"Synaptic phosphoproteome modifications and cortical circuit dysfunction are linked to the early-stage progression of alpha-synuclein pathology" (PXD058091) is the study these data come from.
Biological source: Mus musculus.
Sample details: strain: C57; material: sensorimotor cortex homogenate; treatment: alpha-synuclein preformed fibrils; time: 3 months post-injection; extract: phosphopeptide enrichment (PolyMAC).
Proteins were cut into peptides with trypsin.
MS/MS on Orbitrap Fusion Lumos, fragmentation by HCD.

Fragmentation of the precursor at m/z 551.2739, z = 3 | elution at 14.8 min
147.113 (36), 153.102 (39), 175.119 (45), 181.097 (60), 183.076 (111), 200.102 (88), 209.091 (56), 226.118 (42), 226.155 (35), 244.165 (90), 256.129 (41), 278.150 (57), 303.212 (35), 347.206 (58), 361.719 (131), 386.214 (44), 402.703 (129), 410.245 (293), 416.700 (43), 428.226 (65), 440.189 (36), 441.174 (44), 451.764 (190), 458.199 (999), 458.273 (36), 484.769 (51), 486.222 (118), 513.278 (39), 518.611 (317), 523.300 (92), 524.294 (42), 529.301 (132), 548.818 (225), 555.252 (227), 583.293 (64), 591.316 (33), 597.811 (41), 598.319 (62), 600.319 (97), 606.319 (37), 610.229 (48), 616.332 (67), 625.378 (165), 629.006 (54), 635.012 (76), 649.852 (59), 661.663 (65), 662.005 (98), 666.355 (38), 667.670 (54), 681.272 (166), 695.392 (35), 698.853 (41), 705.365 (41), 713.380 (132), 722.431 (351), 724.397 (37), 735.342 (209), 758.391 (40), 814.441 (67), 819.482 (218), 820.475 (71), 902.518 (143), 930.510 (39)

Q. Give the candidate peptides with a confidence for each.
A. RGEDPPT(ph)PPPRPQK
Estimated confidence: probable
Close rivals: -

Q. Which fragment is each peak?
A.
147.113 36 y1
153.102 39 unknown
175.119 45 unknown
181.097 60 unknown
183.076 111 unknown
200.102 88 unknown
209.091 56 unknown
226.118 42 int PQ
226.155 35 unknown
244.165 90 unknown
256.129 41 unknown
278.150 57 unknown
303.212 35 unknown
347.206 58 unknown
361.719 131 y6^2
386.214 44 unknown
402.703 129 unknown
410.245 293 y7^2
416.700 43 b8-98^2
428.226 65 unknown
440.189 36 b4-18
441.174 44 b4-17
451.764 190 y8-98^2
458.199 999 b4
458.273 36 unknown
484.769 51 unknown
486.222 118 unknown
513.278 39 unknown
518.611 317 parent-98^3
523.300 92 unknown
524.294 42 unknown
529.301 132 unknown
548.818 225 y10-98^2
555.252 227 b5
583.293 64 unknown
591.316 33 unknown
597.811 41 y10^2
598.319 62 unknown
600.319 97 unknown
606.319 37 unknown
610.229 48 unknown
616.332 67 unknown
625.378 165 y5
629.006 54 unknown
635.012 76 unknown
649.852 59 unknown
661.663 65 unknown
662.005 98 unknown
666.355 38 unknown
667.670 54 unknown
681.272 166 unknown
695.392 35 unknown
698.853 41 unknown
705.365 41 unknown
713.380 132 unknown
722.431 351 y6
724.397 37 unknown
735.342 209 b7-98
758.391 40 unknown
814.441 67 unknown
819.482 218 y7
820.475 71 unknown
902.518 143 y8-98
930.510 39 unknown

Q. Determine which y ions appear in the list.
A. y1, y5, y6, y7 and y10.